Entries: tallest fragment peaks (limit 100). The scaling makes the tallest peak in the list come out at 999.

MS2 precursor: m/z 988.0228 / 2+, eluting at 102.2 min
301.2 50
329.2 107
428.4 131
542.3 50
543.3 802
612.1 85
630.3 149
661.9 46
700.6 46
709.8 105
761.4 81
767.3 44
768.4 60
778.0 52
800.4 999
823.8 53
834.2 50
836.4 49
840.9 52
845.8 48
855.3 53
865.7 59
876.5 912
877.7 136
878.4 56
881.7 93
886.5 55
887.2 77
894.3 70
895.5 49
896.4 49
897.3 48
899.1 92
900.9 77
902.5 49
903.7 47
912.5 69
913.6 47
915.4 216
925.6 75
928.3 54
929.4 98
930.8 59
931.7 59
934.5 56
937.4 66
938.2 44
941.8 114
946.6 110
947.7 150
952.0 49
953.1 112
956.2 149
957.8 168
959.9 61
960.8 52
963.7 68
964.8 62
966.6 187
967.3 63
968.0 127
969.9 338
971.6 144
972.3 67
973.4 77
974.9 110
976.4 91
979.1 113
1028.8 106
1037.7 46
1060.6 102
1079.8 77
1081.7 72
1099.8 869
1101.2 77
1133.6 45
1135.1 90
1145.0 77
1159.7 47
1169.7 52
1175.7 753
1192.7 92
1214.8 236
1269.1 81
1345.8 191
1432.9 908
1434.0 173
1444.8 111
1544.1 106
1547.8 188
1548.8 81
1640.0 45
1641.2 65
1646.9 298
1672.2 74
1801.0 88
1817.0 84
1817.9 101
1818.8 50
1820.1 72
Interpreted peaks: 301.2 a1; 329.2 b1; 428.4 b2; 543.3 b3; 630.3 y5 or b4; 761.4 b5; 800.4 y6; 876.5 b6; 877.7 b6 isotope; 915.4 y7; 929.4 b7-H2O; 947.7 b7; 979.1 precursor-H2O++; 1028.8 y8; 1060.6 b8; 1081.7 y9-H2O; 1099.8 y9; 1175.7 b9; 1214.8 y10; 1345.8 y11 or b10; 1432.9 y12; 1434.0 y12 isotope; 1444.8 b11; 1544.1 b12; 1547.8 y13; 1548.8 y13 isotope; 1646.9 y14; 1801.0 b14
ID: [TMT6plex]-VVDSMDALDK[Acetyl]VVQER (prob. 99%)
Mods: a TMT 6/10/11-plex tag on the N-terminus and acetylation on K10
Formula: C81[13C]4H144N21[15N]O29S
Mass error: +0.8 ppm
Explained intensity: 60%
Bonds covered: 11 of 14
Protein: Large ribosomal subunit protein uL29m (MRPL47, Q9HD33)
Location: 135-149
Taxon: Homo sapiens
Residues the ladder does not order: S4-M5, K10-V11, Q13-E14

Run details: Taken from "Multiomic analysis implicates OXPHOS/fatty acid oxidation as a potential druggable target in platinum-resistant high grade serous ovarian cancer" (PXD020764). Sample origin: Homo sapiens. Paired high grade serous ovarian cancer cell lines taken from three patients before and after acquiring platinum resistance were treated with carboplatin (8 and 24 hours) or vehicle, in biological triplicate, and profiled by multiomics to find pathways linked to resistance. These runs are the acetylome of the cell lines, multiplexed as six TMT-10plex groups, each with a pooled bridge channel. Recorded for this sample: material: cells; health: high grade serous ovarian cancer; extract: acetyl-lysine peptide enrichment (acetylome); multiplexed conditions: cell line pairs (platinum-sensitive and resistant), carboplatin 8 h, 24 h or vehicle, plus bridge channel. Enzymatic digestion was performed using trypsin. The measurements used Orbitrap Fusion as the mass spectrometer and CID for fragmentation. Fragments were measured at unit resolution, so match them within 0.5 m/z.